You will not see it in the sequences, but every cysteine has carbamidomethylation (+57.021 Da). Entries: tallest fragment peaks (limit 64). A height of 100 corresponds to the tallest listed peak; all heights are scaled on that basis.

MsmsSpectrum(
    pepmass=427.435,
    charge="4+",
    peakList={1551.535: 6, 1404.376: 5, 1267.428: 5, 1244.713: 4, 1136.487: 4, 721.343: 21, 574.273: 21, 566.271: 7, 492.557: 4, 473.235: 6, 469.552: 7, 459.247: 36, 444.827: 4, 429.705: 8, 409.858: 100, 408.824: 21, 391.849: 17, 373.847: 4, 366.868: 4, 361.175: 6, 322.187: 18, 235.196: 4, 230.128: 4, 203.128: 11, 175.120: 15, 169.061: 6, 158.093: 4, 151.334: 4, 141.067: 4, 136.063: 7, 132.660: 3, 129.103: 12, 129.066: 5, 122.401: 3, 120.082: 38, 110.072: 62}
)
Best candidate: GQQRS[+79.9663]PDHFDHFR (99%)
Modified residues: phosphorylation on S5 | Molecular formula: C70H100N25O24P | Calculated mass: 1705.7111 Da | Share of listed intensity explained: 49% | Bond coverage: 6 of 12 | Organism: Exaiptasia diaphana | Order taken from the database: G1-D7
Fragment ions: 110.072 (imm. H), 120.082 (imm. F), 158.093 (a2), 169.061 (b2-NH3), 175.120 (y1), 230.128 (y3++), 322.187 (y2), 361.175 (y5++), 429.705 (y6++), 459.247 (y3), 574.273 (y4), 721.343 (y5)

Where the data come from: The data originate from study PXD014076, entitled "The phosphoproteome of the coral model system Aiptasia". Species sampled: Exaiptasia diaphana. The enzyme used for digestion was trypsin. Fragment m/z values are singly charged equivalents where a charge could be assigned, and as recorded otherwise.